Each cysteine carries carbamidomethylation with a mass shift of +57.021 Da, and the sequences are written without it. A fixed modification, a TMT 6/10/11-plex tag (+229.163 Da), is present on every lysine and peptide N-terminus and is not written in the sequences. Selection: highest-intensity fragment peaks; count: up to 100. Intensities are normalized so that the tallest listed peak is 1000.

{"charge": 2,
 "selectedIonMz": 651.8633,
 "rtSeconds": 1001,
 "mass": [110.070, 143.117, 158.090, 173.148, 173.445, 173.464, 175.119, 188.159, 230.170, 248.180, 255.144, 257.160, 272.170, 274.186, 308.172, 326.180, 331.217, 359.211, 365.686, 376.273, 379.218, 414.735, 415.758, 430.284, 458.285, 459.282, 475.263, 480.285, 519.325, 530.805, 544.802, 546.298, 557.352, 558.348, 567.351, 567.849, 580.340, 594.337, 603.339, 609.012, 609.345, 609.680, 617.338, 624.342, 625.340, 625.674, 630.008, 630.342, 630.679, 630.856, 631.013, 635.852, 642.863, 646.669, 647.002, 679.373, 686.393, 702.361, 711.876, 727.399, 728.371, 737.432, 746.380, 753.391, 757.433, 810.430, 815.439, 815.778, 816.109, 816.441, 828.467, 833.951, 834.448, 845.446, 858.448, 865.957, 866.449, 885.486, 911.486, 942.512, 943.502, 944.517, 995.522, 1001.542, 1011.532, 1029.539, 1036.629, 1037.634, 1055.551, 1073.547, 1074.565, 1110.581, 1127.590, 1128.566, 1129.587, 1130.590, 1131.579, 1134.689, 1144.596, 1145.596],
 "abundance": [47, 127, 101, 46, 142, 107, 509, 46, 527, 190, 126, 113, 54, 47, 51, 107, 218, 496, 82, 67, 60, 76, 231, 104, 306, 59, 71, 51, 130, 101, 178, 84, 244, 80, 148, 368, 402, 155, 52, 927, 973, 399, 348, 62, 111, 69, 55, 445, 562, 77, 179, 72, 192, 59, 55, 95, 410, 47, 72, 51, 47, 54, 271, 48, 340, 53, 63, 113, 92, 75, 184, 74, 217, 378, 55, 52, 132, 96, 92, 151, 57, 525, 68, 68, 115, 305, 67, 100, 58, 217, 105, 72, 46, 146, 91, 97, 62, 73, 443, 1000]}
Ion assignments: {"158.09": "y1-NH3", "175.12": "y1", "230.17": "whole tag", "257.16": "y2-NH3", "274.19": "y2", "331.22": "a1", "359.21": "b1", "430.28": "a2", "458.29": "b2", "475.26": "y5", "546.30": "y6", "557.35": "b3", "617.34": "y7", "642.86": "p-H2O++", "686.39": "b4", "728.37": "y8-H2O", "746.38": "y8", "757.43": "b5", "828.47": "b6", "845.45": "y9", "885.49": "b7", "942.51": "b8", "944.52": "y10", "1001.54": "a9", "1011.53": "b9-H2O", "1029.54": "b9", "1110.58": "b10-H2O"}
Plausible peptides:
1. EVVEAAGGSVR [0.99]
Molecular formula: C52[13C]4H96N15[15N]O19; Precursor mass error: -1.7 ppm; Bonds covered: 10 of 10; Protein's organism: Arabidopsis thaliana; Neutral mass: 1301.712 Da; Residues the ladder does not order: none

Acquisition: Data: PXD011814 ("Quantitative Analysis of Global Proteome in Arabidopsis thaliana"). organism=Arabidopsis thaliana. Experimental condition: material: seedling. The enzyme used for digestion was trypsin. Fragmentation: HCD; instrument: Q Exactive.